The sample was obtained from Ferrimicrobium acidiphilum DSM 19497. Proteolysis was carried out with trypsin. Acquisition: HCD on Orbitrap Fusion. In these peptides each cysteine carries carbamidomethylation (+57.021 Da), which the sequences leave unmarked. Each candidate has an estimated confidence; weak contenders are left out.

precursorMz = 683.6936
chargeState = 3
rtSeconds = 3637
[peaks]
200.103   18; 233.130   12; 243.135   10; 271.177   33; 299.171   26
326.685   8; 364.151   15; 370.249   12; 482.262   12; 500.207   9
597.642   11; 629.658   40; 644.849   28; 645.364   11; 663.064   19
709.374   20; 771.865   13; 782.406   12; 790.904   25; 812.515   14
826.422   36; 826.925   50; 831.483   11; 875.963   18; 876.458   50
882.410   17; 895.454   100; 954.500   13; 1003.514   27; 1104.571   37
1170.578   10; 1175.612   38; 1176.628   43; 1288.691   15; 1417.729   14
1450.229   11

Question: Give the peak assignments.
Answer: 482.262 = y4, 831.483 = y7 +LHV, 1003.514 = y9 +GD, 1104.571 = y10 +T, 1175.612 = y11 +A, 1288.691 = y12 +L, 644.849 = y12++, 1417.729 = y13 +E, 709.374 = y13++, 790.904 = y14++ +Y, 826.422 = y15++ +A, 875.963 = y16++ +V, 200.103 = b3 +AAG, 299.171 = b4 +V, 271.177 = a4, 364.151 = internal AYE, 826.925 = y15++ iso1

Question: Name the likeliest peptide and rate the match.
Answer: AAGVVAYELATGDLHVFTSK
Match confidence: almost certain, 99%
Also possible: none close

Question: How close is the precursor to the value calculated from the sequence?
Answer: Calculated m/z 683.6932 implies an error of +0.5 ppm.

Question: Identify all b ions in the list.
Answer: b3 and b4.

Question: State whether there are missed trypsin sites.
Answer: It has none.

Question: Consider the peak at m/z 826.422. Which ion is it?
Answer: That peak, m/z 826.422, is y15++: the last 15 residues (AYELATGDLHVFTSK), charge 2+.